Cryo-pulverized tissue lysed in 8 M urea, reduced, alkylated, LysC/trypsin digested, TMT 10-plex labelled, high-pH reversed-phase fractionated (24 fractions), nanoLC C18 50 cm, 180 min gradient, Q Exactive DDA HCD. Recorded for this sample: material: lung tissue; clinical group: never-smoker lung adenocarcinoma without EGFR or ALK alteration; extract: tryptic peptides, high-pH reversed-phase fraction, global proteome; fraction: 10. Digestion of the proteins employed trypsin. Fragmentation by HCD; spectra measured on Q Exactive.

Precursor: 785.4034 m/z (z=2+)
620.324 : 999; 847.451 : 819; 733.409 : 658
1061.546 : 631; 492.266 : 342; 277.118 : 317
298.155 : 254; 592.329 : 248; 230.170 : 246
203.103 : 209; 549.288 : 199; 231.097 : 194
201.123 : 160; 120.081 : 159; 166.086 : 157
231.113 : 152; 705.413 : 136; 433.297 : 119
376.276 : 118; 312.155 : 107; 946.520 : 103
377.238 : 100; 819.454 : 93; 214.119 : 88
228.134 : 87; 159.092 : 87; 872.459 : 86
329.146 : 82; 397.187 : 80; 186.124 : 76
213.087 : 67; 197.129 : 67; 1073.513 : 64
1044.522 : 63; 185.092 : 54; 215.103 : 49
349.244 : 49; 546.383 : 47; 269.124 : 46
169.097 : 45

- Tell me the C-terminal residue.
  F (phenylalanine).

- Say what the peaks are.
  y1 166.086
b1 377.238
b2 492.266
b3 549.288
b4 620.324
b5 733.409
b6 847.451
b7 946.520
b8 1061.546
y2-H2O 277.118
b8-NH3 1044.522
a1 349.244
a4 592.329
a5 705.413
a6 819.454
int NV-CO 186.124
int TE-CO 203.103
int TE-H2O 213.087
int NV 214.119
int VD 215.103
int LN 228.134
int TE 231.097
int NVD 329.146
immonium F 120.081
whole tag 230.170

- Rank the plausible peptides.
  [+229.1629]-FDGALNVDLTEF, probability 99%

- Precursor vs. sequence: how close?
  We calculate m/z 785.4035, so the error is -0.2 ppm.

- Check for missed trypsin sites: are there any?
  No.

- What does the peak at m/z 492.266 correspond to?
  Assignment for m/z 492.266: b2, i.e. the first 2 residues (FD), charge 1+.

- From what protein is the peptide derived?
  Tubulin alpha-1A chain (TUBA1A, Q71U36), residues 244 to 255; the same sequence is also encoded elsewhere (other genes: 7).